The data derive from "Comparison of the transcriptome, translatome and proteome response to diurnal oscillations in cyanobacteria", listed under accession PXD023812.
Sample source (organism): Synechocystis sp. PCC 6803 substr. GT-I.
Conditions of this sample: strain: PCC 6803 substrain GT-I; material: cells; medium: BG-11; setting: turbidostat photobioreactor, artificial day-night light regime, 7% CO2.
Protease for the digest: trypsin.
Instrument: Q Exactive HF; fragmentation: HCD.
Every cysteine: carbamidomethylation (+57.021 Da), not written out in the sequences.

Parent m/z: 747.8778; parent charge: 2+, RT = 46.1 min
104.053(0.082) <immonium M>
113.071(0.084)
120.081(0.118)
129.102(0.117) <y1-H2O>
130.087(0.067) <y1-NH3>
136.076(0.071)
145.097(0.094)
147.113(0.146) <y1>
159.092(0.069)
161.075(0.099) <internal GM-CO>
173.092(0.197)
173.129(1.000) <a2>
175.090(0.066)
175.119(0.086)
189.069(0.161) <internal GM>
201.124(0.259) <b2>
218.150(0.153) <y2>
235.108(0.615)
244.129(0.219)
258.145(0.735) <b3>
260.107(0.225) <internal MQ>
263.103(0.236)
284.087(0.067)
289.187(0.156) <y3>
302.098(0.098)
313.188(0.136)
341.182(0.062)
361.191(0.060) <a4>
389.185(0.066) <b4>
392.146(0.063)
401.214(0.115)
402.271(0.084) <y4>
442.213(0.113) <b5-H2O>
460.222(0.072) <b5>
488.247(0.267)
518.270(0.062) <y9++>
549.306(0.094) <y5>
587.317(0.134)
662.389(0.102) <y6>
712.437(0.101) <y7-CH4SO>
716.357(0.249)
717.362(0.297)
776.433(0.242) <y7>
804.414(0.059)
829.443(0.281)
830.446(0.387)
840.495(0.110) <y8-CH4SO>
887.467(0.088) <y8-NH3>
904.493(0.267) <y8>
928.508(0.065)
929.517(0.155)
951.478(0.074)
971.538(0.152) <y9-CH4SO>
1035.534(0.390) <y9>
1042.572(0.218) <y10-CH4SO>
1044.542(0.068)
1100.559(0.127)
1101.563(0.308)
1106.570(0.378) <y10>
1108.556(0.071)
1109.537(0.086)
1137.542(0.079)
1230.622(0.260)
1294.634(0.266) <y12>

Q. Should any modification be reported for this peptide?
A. Yes, it carries oxidation on M10.

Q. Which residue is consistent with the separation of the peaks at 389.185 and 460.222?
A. A residue mass of 71.037, that of alanine (A), matches the observed gap of 71.037.

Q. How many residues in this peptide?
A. 14 residues long.

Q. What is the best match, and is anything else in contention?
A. SIGMAMQNLM(+15.99)LAAK
Confidence: firm
Lower-ranked matches: none found
Looks chimeric with: DFEGDVIEVSPER, 2+, precursor 746.35. Ions: y1 (175.119), b2 (263.103), b3 (392.146), y3 (401.214), y4 (488.247), y5 (587.317), y6 (716.357), y7 (829.443), y8 (928.508), y10 (1100.559)